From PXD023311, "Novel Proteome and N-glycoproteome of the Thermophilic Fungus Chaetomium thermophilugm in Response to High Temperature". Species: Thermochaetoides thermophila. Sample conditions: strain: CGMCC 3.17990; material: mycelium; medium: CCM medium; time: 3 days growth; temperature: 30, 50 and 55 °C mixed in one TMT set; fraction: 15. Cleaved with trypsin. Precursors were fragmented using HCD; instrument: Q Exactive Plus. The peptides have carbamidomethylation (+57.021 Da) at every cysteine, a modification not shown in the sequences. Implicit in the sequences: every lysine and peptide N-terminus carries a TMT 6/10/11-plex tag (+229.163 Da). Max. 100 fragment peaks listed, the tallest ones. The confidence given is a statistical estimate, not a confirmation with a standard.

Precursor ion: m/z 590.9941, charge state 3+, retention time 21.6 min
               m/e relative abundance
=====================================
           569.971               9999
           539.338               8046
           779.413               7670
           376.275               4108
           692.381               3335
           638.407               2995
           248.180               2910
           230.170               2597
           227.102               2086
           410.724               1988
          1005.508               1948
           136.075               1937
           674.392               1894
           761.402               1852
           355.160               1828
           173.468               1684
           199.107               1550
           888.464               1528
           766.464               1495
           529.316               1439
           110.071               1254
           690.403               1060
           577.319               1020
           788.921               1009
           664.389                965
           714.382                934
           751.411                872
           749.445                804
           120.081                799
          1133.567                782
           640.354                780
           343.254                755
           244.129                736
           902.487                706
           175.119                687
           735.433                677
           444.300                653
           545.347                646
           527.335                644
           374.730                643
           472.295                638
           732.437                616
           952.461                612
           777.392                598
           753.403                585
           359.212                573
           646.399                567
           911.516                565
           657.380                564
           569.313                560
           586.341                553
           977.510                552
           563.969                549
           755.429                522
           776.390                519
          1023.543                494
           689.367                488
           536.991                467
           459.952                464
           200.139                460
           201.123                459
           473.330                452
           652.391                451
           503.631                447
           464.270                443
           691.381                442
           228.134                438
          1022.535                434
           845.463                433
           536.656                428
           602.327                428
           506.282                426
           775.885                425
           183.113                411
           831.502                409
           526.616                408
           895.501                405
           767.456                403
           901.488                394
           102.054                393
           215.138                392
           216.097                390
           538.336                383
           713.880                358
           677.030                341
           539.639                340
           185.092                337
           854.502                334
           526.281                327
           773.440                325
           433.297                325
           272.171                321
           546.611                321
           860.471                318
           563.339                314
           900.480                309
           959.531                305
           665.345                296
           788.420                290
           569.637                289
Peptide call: ELGYSPEQVYK
Match probability: 99%
Modifications: only the fixed ones
Calculated mass: 1769.9605 Da
Precursor mass error: -0.0 ppm
Source protein: NADH-cytochrome b5 reductase (CTHT_0060350, G0SF05)
Protein's organism: Chaetomium thermophilum
Precursor neutral mass: 1769.960 Da
Fragment matches: 539.338 y2, 779.413 b5, 376.275 y1, 692.381 b4, 638.407 y3, 230.170 tag ion, 1005.508 b7, 136.075 immonium Y, 761.402 b5-H2O, 355.160 PEQ internal, 766.464 y4, 529.316 b3, 664.389 a4, 749.445 y4-NH3, 1133.567 b8, 444.300 a2, 472.295 b2, 359.212 b1, 977.510 a7, 895.501 y5, 102.054 immonium E
Probably co-isolated: FEALM(ox)DYAASRPR/3 at m/z 591.30, with 175.119 y1, 272.171 y2, 506.282 b2, 577.319 b3, 586.341 y5, 657.380 y6, 690.403 b4, 952.461 b6